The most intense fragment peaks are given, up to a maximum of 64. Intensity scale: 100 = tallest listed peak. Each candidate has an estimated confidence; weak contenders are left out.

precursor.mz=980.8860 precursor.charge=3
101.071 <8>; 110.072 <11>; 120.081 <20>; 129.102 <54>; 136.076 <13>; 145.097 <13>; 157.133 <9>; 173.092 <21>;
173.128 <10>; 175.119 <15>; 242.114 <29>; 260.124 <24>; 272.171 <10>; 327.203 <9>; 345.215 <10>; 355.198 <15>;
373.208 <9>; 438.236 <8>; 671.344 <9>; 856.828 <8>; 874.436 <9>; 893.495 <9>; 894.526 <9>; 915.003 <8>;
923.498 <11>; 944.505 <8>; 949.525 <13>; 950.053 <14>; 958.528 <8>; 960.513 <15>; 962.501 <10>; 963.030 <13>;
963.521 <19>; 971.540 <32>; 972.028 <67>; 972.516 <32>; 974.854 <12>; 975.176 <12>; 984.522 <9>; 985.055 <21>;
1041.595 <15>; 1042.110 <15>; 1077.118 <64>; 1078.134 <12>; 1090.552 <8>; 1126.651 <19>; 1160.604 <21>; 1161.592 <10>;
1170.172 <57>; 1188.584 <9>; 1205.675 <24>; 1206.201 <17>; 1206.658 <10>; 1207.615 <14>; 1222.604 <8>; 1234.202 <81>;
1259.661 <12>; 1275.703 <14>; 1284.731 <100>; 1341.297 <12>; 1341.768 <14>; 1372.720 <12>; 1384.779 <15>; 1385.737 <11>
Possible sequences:
1. TASITGASVALAIAVNKLVAEGKLAESPMK | fairly confident, 90%
Explained intensity: 54%
Observed mass: 2939.636 Da
Order not fixed by the main ion series: T1-A2, I13-L18, A20-E21, G22-K30
Fragment matches: 960.513 [y_9], 1160.604 [y_11], 1259.661 [y_12], 949.525 [y_18++], 985.055 [y_19++], 1041.595 [y_20++], 1077.118 [y_21++], 1126.651 [y_22++], 1170.172 [y_23++], 1205.675 [y_24++], 1234.202 [y_25++], 1284.731 [y_26++], 1384.779 [y_28++], 173.092 [b_2], 260.124 [b_3], 373.208 [b_4], 129.102 [y_1-H2O], 1275.703 [y_26-H2O++], 242.114 [b_3-H2O], 355.198 [b_4-H2O], 671.344 [b_8-H2O], 145.097 [a_2], 345.215 [a_4]

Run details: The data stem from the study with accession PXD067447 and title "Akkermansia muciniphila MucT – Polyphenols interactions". The sample originates from Akkermansia muciniphila ATCC BAA-835. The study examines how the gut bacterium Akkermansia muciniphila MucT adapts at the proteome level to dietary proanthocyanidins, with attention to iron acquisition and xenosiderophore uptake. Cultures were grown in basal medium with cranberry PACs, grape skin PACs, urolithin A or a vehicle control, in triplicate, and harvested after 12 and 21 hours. Conditions of this sample: strain: MucT (ATCC BAA-835); material: cells; medium: basal medium; treatment: vehicle control; time: 21 h. enzyme=trypsin. Precursors were fragmented using HCD; instrument: Orbitrap Exploris 480.